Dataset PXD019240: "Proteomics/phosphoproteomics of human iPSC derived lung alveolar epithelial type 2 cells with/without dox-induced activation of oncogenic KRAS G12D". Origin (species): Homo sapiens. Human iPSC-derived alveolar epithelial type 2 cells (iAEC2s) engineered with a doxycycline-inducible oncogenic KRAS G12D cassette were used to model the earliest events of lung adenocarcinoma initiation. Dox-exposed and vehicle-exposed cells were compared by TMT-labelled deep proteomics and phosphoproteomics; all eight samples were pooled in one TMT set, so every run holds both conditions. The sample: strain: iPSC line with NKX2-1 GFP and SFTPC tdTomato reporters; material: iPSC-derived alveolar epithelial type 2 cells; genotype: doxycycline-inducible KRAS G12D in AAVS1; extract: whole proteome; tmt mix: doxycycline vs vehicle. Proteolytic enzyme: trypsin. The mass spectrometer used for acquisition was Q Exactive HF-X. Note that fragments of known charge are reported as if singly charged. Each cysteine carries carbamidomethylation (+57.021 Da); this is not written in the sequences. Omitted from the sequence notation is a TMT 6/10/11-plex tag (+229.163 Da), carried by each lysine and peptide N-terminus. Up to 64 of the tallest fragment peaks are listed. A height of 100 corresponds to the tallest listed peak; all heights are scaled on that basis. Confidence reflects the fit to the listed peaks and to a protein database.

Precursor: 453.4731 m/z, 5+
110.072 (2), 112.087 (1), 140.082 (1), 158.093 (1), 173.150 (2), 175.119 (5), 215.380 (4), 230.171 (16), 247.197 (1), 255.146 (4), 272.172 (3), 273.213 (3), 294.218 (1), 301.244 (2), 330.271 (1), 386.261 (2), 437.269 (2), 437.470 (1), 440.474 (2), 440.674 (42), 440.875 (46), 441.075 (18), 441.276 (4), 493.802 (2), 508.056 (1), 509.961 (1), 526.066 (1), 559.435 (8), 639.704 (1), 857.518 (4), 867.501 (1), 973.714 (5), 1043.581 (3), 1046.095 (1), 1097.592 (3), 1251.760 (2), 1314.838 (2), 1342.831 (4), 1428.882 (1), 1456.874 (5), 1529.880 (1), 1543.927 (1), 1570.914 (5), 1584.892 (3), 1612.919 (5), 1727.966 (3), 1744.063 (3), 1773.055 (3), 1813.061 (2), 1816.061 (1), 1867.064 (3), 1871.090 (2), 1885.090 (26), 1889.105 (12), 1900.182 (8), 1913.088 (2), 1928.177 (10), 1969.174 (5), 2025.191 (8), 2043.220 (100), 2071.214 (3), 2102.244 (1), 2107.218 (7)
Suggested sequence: KM(ox)KEGENNKPR (strong, 90%)
Modified residues: oxidation on M2
Calculated monoisotopic mass: 2262.3290 Da
Explained intensity: 45%
Stretches of unproven order: K3-E4, G5-E6, N7-K9
Peak labels: 112.09 = Imm-R-17; 158.09 = y1-17; 175.12 = y1; 230.17 = tag ion; 255.15 = y2-17; 272.17 = y2; 294.22 = b1^2+; 440.67 = p-64^5+; 440.88 = p-64^5+ isotope; 441.08 = p-64^5+ 2nd isotope; 441.28 = p-64^5+ 3rd isotope; 559.44 = a1; 857.52 = y5; 1043.58 = y7; 1342.83 = b6-64; 1456.87 = b7-64; 1529.88 = y9; 1570.91 = b8-64; 1612.92 = y10-64; 1928.18 = b9-64; 2071.21 = b10-18